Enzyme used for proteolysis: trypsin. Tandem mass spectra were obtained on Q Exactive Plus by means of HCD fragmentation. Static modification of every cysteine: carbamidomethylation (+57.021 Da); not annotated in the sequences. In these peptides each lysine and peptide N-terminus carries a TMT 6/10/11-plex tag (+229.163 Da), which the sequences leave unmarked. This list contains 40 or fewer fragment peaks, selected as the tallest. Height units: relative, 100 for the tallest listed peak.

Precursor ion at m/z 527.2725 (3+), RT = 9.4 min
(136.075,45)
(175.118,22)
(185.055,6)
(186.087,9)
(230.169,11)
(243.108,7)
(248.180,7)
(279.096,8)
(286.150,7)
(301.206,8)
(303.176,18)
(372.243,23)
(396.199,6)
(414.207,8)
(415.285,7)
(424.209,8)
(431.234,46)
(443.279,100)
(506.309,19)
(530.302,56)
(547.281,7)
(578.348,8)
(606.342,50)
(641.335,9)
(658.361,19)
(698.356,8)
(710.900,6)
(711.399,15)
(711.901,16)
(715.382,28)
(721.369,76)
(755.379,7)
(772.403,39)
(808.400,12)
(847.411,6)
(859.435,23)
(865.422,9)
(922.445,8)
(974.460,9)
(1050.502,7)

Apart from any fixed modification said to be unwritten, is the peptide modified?
None.

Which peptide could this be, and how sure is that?
AAAYDSGGQVQQR (confidence 0.99)

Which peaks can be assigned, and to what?
136.08 immonium Y, 175.12 y1, 186.09 int(GQ), 230.17 tag ion, 243.11 int(GGQ), 279.10 int(YD), 286.15 y2-NH3, 301.21 b1, 303.18 y2, 372.24 b2, 414.21 y3-NH3, 415.29 a3, 431.23 y3, 443.28 b3, 530.30 y4, 578.35 a4, 606.34 b4, 641.34 y5-NH3, 658.36 y5, 698.36 y6-NH3, 715.38 y6, 721.37 b5, 755.38 y7-NH3, 772.40 y7, 808.40 b6, 847.41 b7-H2O, 859.44 y8, 865.42 b7, 922.45 b8, 974.46 y9, 1050.50 b9

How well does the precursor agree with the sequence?
Calc. m/z 527.2724, error +0.2 ppm.

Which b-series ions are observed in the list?
b1, b2, b3, b4, b5, b6, b7, b8 and b9.